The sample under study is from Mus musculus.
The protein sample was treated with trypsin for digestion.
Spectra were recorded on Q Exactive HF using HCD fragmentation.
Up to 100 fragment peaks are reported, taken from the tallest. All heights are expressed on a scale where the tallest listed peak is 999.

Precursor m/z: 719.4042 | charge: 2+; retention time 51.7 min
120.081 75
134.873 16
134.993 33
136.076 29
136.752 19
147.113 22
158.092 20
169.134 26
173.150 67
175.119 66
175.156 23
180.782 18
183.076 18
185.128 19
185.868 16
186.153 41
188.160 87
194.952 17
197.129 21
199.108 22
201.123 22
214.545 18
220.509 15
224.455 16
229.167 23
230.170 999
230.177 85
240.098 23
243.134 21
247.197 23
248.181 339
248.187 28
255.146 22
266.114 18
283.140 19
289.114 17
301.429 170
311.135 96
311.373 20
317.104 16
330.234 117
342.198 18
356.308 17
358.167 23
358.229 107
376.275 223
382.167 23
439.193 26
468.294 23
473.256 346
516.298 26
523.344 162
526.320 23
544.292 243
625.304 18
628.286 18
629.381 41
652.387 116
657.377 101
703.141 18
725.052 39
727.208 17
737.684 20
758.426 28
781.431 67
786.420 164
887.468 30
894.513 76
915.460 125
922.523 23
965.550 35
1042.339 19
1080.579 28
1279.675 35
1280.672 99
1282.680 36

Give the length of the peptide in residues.
8 residues in total.

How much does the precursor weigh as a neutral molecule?
Using (m/z − 1.00728) × 2, the mass is 1436.794 Da.

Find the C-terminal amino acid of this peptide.
Residue: lysine (K).

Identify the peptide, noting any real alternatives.
  [TMT6plex]-QDALEEFK[TMT6plex] (confidence 99%)

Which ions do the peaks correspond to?
immonium F = 120.08; intact tag = 230.17; a1 = 330.23; b1 = 358.23; y1 = 376.28; b2 = 473.26; a3 = 516.30; y2 = 523.34; b3 = 544.29; a4 = 629.38; y3 = 652.39; b4 = 657.38; a5 = 758.43; y4 = 781.43; b5 = 786.42; a6 = 887.47; y5 = 894.51; b6 = 915.46; y6 = 965.55; y7 = 1080.58